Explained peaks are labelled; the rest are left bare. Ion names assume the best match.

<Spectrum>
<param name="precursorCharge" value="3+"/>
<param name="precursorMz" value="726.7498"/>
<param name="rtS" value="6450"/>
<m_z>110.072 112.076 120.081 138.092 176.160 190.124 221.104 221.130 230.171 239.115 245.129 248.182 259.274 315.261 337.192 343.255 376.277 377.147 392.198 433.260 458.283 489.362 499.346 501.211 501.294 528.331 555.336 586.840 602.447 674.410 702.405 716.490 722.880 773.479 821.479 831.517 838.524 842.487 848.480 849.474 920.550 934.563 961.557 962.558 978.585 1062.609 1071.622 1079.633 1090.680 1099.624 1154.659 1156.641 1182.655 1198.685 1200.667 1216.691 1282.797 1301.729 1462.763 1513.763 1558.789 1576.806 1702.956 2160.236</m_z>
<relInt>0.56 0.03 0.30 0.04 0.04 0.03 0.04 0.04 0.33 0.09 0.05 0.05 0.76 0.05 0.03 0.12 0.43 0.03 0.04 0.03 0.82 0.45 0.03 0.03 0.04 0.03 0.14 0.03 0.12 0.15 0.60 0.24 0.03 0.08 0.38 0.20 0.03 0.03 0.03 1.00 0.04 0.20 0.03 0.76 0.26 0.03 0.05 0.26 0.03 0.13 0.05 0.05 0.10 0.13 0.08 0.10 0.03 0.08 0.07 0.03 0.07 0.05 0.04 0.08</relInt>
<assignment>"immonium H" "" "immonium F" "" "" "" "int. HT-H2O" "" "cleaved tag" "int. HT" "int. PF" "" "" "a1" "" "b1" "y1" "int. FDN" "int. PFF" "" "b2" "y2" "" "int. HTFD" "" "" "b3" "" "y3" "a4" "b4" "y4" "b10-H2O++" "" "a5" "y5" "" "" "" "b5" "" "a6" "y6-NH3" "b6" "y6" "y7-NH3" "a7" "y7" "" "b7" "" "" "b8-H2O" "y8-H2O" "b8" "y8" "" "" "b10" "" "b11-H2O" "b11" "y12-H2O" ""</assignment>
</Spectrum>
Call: (tmt)-IDPFFLHTFDNIIK(tmt)
Estimated confidence: 99%
Modifications: a TMT 6/10/11-plex tag on the N-terminus and a TMT 6/10/11-plex tag on K14
Elemental formula: C100[13C]8H162N20[15N]2O25
Calculated monoisotopic mass: 2177.2291 Da
Share of listed intensity explained: 83%
Backbone bonds with an ion: 13 of 13
Precursor neutral mass: 2177.228 Da

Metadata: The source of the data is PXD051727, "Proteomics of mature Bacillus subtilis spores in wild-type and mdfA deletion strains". The sample material stems from Bacillus subtilis PY79. Experimental condition: strain: PY79; material: mature spores; extract: high pH reversed-phase peptide fraction; fraction: 7. enzyme=trypsin. Note that the instrument was Orbitrap Fusion.